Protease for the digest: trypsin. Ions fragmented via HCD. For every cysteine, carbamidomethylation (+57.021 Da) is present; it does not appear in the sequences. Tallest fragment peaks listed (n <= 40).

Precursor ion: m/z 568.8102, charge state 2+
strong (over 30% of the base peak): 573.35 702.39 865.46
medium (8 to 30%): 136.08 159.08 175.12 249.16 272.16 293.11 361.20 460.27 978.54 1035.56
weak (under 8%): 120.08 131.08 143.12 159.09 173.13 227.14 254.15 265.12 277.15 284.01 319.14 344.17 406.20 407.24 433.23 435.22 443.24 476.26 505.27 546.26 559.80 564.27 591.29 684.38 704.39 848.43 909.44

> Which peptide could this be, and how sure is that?
TGLYELVWR
Posterior probability: 0.99

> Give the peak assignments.
y1 (175.12), y2 (361.20), y3 (460.27), y4 (573.35), y5 (702.39), y6 (865.46), y6^2 (433.23), y7 (978.54), y8 (1035.56), b2 (159.08), b3 (272.16), b4 (435.22), b5 (564.27), y2-17 (344.17), y3-17 (443.24), y5-18 (684.38), y6-17 (848.43), b3-18 (254.15), b5-18 (546.26), a2 (131.08), parent-18^2 (559.80), internal LY-28 (249.16), internal YE-28 (265.12), internal LY (277.15), internal YE (293.11), internal LYE (406.20), internal YELV (505.27), immonium Y (136.08), immonium W (159.09)

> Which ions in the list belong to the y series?
y1, y2, y3, y4, y5, y6, y7 and y8.

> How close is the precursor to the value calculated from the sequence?
The calculated m/z comes out at 568.8086, for an error of +2.9 ppm.